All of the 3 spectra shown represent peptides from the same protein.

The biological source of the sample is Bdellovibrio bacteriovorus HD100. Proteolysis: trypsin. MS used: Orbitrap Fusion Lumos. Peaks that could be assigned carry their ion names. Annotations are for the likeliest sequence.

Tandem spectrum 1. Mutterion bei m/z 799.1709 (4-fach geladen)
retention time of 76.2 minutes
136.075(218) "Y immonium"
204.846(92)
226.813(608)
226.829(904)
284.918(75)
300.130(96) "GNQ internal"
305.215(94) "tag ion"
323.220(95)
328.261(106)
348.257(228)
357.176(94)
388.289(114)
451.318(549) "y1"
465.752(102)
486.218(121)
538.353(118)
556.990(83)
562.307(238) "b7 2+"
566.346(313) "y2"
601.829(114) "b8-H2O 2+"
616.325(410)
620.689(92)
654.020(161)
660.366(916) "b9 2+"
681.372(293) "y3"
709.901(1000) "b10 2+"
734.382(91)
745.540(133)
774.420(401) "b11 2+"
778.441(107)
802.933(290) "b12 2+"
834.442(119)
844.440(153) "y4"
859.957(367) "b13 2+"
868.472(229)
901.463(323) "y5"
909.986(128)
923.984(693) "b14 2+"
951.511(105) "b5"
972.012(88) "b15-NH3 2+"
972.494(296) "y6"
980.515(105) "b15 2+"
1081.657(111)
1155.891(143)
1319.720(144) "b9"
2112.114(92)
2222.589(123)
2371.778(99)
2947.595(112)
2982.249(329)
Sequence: (tmtpro)-FRDIDATPVVEGNQLYVAGYDDK(tmtpro), very strong, 99%

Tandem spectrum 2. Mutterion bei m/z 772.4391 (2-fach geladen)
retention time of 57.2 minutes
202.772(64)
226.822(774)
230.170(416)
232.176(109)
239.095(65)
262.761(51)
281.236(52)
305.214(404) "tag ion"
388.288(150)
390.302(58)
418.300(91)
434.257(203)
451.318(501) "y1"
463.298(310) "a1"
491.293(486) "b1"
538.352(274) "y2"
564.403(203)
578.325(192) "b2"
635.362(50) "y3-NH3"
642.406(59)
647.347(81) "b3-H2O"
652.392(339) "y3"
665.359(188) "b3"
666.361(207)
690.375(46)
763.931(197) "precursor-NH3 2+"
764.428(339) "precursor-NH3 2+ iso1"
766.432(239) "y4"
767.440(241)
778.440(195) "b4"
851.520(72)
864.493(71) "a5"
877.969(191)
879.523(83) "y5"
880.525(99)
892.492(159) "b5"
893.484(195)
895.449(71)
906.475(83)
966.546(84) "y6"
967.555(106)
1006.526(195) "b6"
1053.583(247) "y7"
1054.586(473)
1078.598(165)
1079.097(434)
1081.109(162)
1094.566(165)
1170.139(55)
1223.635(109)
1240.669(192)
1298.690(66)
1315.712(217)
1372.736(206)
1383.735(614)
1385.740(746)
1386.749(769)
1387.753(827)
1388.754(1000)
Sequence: (tmtpro)-WSSLNNSK(tmtpro), very strong, 99%

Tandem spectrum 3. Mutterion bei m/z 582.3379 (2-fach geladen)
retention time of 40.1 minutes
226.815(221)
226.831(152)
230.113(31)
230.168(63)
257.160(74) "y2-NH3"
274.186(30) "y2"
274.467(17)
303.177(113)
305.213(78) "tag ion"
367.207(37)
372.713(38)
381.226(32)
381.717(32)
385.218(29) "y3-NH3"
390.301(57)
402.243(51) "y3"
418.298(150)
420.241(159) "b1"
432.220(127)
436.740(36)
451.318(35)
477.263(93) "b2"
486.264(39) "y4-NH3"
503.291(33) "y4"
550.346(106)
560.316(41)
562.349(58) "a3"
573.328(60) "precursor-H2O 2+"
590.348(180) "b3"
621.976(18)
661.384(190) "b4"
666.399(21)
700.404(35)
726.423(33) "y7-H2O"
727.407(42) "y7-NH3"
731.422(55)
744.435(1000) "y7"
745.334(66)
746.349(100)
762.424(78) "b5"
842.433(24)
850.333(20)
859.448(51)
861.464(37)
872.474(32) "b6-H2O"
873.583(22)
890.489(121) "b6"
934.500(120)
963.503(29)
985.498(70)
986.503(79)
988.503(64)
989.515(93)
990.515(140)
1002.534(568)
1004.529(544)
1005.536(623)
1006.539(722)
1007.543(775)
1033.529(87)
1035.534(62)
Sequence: (tmtpro)-DGIATQVR, very strong, 99%

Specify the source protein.
Putative lipoprotein (Bd2031, Q6MLH9).

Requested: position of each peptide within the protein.
WSSLNNSK (26-33), FRDIDATPVVEGNQLYVAGYDDK (226-248), DGIATQVR (305-312).

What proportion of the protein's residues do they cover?
39/382 residues (10%).